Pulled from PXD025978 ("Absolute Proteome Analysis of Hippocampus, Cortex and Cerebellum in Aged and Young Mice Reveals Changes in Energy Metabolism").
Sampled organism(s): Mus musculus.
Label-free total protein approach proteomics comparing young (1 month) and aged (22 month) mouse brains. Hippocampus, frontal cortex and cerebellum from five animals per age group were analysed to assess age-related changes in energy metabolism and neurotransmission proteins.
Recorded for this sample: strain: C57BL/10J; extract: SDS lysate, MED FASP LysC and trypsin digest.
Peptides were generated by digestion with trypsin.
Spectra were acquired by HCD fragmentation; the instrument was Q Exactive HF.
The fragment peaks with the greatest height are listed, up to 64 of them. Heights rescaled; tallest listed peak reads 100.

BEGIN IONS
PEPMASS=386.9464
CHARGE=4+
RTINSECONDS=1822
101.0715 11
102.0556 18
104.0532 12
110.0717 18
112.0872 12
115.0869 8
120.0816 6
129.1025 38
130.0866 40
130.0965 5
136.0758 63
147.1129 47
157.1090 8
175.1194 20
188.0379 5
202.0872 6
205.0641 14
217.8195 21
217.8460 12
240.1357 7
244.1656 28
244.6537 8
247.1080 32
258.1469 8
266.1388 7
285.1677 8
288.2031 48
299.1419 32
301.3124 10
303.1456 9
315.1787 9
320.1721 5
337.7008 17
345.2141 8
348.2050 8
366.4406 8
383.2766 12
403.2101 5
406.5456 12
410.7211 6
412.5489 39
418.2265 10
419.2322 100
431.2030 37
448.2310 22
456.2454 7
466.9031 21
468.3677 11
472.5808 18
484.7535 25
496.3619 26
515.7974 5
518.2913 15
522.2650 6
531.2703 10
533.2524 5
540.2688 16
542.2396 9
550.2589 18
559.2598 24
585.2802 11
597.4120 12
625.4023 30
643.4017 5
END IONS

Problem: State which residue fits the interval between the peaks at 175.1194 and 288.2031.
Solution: The gap amounts to 113.0837; the matching residue is leucine or isoleucine (L/I) at residue mass 113.0841.

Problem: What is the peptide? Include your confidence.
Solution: EYRQMYRTEIR - very high

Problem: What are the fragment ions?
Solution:
m/z 101.0715: immonium Q
m/z 102.0556: a1+
m/z 104.0532: immonium M
m/z 112.0872: immonium R-NH3
m/z 136.0758: immonium Y
m/z 157.1090: y1-H2O+
m/z 175.1194: y1+
m/z 288.2031: y2+
m/z 337.7008: y5++
m/z 410.7211: y6-NH3++
m/z 418.2265: y9+++
m/z 419.2322: y6++
m/z 431.2030: b3-H2O+
m/z 448.2310: int(YRQ)
m/z 472.5808: y10+++
m/z 484.7535: y7++
m/z 518.2913: y4+
m/z 540.2688: y8-NH3++
m/z 550.2589: int(YRTE)
m/z 559.2598: b4-H2O+

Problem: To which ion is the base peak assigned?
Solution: That's y6++ at m/z 419.2322, in other words the last 6 residues (YRTEIR), charge 2+.

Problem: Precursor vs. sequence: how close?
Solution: The mass error is 0.0 ppm, as the calculated m/z is 386.9464.

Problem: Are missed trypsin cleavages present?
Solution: 2, C-terminal to R3 and R7.